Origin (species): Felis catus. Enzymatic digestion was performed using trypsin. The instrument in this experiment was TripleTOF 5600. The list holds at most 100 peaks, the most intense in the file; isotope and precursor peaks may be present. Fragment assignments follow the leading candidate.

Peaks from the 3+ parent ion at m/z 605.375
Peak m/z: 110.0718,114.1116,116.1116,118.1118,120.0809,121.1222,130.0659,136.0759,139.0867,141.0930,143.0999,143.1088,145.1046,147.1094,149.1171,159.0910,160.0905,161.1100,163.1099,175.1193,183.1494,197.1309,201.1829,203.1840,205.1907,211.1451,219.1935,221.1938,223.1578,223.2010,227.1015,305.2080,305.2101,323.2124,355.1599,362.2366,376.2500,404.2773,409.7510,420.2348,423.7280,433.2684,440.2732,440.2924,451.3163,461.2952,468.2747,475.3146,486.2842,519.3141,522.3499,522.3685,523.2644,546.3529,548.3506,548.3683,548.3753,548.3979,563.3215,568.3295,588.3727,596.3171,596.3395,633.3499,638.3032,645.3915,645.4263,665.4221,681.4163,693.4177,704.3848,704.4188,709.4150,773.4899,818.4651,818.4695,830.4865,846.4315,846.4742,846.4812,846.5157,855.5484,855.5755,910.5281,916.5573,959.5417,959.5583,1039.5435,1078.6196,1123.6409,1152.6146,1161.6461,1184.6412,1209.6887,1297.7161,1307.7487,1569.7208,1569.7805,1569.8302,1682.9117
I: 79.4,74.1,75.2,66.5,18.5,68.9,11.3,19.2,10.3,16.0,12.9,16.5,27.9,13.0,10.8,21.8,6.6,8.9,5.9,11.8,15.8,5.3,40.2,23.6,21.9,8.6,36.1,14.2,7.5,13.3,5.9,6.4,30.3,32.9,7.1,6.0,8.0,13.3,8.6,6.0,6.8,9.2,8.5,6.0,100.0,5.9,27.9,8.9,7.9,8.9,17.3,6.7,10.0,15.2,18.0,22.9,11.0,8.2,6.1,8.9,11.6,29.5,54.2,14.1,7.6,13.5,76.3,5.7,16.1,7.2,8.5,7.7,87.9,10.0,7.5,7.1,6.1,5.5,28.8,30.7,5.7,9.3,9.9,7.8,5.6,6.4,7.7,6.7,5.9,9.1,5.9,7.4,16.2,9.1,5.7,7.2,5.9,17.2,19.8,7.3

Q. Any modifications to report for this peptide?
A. Yes, this peptide carries an iTRAQ 8-plex tag on the N-terminus and an iTRAQ 8-plex tag on K10.

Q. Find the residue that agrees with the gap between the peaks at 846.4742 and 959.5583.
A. gap=113.0841; residue=leucine or isoleucine (L/I); residue mass=113.0841

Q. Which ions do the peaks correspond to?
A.
110.07 imm(H)
114.11 reporter ion
116.11 reporter ion
118.11 reporter ion
121.12 reporter ion
136.08 imm(Y)
305.21 tag ion
323.21 y3(2+)
451.32 y1
468.27 b1
548.37 y2
645.43 y3
681.42 a3
709.42 b3
846.47 b4
959.56 b5

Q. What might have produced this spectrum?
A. (itraq8)-YQIHIPLPPK(itraq8)
Confidence in the match: confident

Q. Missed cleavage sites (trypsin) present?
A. None present.

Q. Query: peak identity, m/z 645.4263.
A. The signal at m/z 645.4263 corresponds to y3, namely the last 3 residues (PPK), charge 1+.